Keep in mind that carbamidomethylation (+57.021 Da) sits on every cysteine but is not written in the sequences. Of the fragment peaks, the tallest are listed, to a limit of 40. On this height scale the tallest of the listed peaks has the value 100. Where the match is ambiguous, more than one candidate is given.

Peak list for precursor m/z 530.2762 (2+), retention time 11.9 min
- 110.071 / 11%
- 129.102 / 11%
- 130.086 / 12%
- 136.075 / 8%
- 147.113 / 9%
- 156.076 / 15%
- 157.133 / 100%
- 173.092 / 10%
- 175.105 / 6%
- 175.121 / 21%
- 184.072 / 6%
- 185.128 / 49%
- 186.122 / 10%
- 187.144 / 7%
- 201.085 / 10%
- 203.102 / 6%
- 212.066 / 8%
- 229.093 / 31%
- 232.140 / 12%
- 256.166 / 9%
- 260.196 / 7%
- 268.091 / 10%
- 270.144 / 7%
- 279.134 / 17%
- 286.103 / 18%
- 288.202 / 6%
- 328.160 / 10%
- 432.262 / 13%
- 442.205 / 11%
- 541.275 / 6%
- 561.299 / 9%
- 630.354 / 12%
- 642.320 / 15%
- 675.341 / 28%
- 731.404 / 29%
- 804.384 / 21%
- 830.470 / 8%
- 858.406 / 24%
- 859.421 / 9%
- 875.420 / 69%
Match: AIAENESIGR
Conf.: confident
Molecular formula: C43H74N14O17
Theoretical neutral mass: 1058.5356 Da
Mass error: +2.1 ppm
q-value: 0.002
Precursor neutral mass: 1058.538 Da
Peptide ends: one end was not made by the enzyme
Annotation:
* 157.133 = a2
* 173.092 = int AE-CO
* 175.121 = y1
* 185.128 = b2
* 201.085 = int AE
* 232.140 = y2
* 256.166 = b3
* 561.299 = y5
* 675.341 = y6
* 804.384 = y7
* 875.420 = y8

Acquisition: Source organism: Arabidopsis thaliana. Sample conditions: material: anthers; time: flower stage 12-15; genotype: QQS overexpression (35S:QQS-Flag); extract: anti-FLAG immunoprecipitation. Digested with trypsin. Fragmentation was carried out by HCD, with LTQ as the instrument.